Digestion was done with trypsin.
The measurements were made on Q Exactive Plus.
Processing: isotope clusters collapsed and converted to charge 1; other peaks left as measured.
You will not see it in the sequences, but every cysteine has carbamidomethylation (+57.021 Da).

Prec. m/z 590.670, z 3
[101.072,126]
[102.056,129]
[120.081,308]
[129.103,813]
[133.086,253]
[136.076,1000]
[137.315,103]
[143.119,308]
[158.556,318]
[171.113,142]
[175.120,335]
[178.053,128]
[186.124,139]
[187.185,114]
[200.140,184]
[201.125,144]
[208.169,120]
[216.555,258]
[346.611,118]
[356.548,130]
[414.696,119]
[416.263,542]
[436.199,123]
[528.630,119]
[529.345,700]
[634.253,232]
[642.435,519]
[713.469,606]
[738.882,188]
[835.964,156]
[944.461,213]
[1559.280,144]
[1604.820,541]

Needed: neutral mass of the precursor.
1768.988 Da, the result of (m/z minus 1.00728) times 3.

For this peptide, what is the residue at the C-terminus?
Arginine (R).

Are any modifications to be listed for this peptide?
No reportable modification.

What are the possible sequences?
1. VAQEMQKEIALILQR (prob. 0.99)

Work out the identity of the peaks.
y1 = 175.120; y3 = 416.263; y4 = 529.345; y5 = 642.435; y6 = 713.469; y14^2 = 835.964; b2 = 171.113; b8 = 944.461; a2 = 143.119; Imm-Q = 101.072; Imm-E = 102.056